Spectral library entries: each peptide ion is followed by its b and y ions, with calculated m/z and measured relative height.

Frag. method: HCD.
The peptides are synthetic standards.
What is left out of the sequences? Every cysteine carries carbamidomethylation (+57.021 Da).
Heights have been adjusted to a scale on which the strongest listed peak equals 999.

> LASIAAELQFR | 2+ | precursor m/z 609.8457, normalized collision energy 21
947.5309 / 60 "y8"
834.4468 / 999 "y7"
763.4097 / 280 "y6"
692.3726 / 170 "y5"
563.3300 / 70 "y4"
517.7851 / 50 "y9²⁺"
456.2816 / 90 "b5"
450.2459 / 50 "y3"
385.2445 / 180 "b4"
272.1605 / 120 "b3"
185.1284 / 110 "b2"
175.1190 / 50 "y1"

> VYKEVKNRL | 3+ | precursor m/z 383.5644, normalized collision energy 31
886.5469 / 60 "y7"
758.4519 / 999 "y6"
629.4093 / 509 "y5"
530.3409 / 340 "y4"
525.3087 / 270 "y8²⁺"
520.2766 / 50 "b4"
443.7771 / 350 "y7²⁺"
402.2459 / 240 "y3"
379.7296 / 20 "y6²⁺"
315.2083 / 40 "y5²⁺"
288.2030 / 30 "y2"
265.6741 / 30 "y4²⁺"

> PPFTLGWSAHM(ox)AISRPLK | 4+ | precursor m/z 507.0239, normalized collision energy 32
931.5394 / 210 "y8"
915.9878 / 100 "y16²⁺"
842.4536 / 270 "y15²⁺"
799.4138 / 120 "b7"
791.9297 / 220 "y14²⁺"
784.5040 / 360 "y7"
735.3878 / 559 "y13²⁺"
713.4669 / 160 "y6"
706.8770 / 220 "y12²⁺"
643.3452 / 160 "y17³⁺"
626.9943 / 170 "b17³⁺"
621.2922 / 60 "b11²⁺"
613.8373 / 999 "y11²⁺"
613.3344 / 539 "b6"
600.3828 / 430 "y5"
589.2996 / 70 "b16³⁺"
570.3214 / 290 "y10²⁺"
556.3130 / 210 "b5"
547.7745 / 60 "b10²⁺"
534.8028 / 519 "y9²⁺"
466.2733 / 150 "y8²⁺"
443.2289 / 719 "b4"
409.5606 / 220 "y11³⁺"
392.7556 / 40 "y7²⁺"
380.5500 / 40 "y10³⁺"
357.2496 / 170 "y3"
356.8709 / 170 "y9³⁺"
342.1812 / 180 "b3"
260.1969 / 30 "y2"
195.1128 / 50 "b2"
147.1128 / 300 "y1"